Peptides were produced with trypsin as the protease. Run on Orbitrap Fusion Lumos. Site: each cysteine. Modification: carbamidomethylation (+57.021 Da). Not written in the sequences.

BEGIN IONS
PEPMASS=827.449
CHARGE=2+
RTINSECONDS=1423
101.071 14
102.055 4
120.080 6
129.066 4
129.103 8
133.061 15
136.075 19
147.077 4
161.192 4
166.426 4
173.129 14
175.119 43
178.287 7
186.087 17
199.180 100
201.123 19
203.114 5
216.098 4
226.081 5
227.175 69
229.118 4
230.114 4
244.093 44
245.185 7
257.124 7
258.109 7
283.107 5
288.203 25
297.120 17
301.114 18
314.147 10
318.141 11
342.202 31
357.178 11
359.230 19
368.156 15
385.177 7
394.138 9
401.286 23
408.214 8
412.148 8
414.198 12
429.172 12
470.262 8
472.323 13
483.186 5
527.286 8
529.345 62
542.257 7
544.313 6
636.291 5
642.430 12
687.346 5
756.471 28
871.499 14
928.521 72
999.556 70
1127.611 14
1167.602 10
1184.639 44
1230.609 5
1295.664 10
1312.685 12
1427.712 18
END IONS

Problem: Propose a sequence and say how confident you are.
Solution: LLDQGQAGDNIGALLR, probability 99%

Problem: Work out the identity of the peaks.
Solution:
m/z 101.071: immonium Q
m/z 129.066: AG internal
m/z 175.119: y1
m/z 186.087: QG internal
m/z 199.180: a2
m/z 201.123: LD-CO internal
m/z 216.098: DQ-CO internal
m/z 227.175: b2
m/z 229.118: LD internal
m/z 244.093: DQ internal
m/z 257.124: GQA internal
m/z 288.203: y2
m/z 301.114: DQG internal
m/z 314.147: QGQ internal
m/z 342.202: b3
m/z 357.178: LDQ internal
m/z 401.286: y3
m/z 414.198: LDQG internal
m/z 429.172: DQGQ internal
m/z 470.262: b4
m/z 472.323: y4
m/z 527.286: b5
m/z 529.345: y5
m/z 642.430: y6
m/z 756.471: y7
m/z 871.499: y8
m/z 928.521: y9
m/z 999.556: y10
m/z 1127.611: y11
m/z 1167.602: y12-NH3
m/z 1184.639: y12
m/z 1295.664: y13-NH3
m/z 1312.685: y13
m/z 1427.712: y14